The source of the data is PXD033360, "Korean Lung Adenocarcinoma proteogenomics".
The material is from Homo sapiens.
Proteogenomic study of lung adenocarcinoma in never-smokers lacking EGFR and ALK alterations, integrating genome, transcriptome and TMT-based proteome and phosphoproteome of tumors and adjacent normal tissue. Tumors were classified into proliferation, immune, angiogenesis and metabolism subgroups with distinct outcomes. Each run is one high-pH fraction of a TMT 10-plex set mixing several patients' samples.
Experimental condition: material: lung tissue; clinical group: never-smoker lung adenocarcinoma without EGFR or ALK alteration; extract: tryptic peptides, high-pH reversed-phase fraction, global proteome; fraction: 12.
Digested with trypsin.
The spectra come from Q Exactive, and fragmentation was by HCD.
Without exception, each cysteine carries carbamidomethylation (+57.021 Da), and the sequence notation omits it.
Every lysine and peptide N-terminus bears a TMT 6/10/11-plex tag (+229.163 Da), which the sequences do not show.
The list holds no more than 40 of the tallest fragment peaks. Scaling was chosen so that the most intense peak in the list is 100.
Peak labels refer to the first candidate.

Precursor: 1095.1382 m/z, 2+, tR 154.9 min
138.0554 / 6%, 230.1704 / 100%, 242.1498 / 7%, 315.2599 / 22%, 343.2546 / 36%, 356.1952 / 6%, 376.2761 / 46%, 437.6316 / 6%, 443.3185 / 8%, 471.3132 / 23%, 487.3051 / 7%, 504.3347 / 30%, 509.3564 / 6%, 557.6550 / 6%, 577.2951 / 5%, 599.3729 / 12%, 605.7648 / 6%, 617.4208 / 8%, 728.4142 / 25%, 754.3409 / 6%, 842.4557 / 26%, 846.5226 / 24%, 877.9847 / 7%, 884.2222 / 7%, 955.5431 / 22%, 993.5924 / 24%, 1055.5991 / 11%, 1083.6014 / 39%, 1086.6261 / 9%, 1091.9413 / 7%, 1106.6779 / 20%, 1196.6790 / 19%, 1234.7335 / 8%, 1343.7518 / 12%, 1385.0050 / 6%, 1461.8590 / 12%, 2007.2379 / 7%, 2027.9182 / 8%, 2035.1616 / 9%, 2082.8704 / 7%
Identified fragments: y1 +K = 376.2761 | y2 +Q = 504.3347 | y3 +L = 617.4208 | y5 +TQ = 846.5226 | y6 +F = 993.5924 | y7 +I = 1106.6779 | y8 +Q = 1234.7335 | y10 +NL = 1461.8590 | b1 +L = 343.2546 | b2 +Q = 471.3132 | b3 +Q = 599.3729 | b4 +E = 728.4142 | b5 +N = 842.4557 | b6 +L = 955.5431 | b7 +Q = 1083.6014 | b8 +I = 1196.6790 | b9 +F = 1343.7518 | y2-NH3 = 487.3051 | a1 = 315.2599 | a2 = 443.3185 | a7 = 1055.5991 | precursor-NH3(2+) = 1086.6261 | int LQ = 242.1498 | int NLQ = 356.1952 | tag ion = 230.1704
Hits: {"LQQENLQIFTQLQK": "99%"}
Mods: only the fixed ones
Theoretical neutral mass: 2188.2621 Da
Matched intensity: 85%
Protein match: Serine/threonine-protein kinase Nek9 (NEK9, Q8TD19)
Taxon: Homo sapiens
Order taken from the database: T10-Q11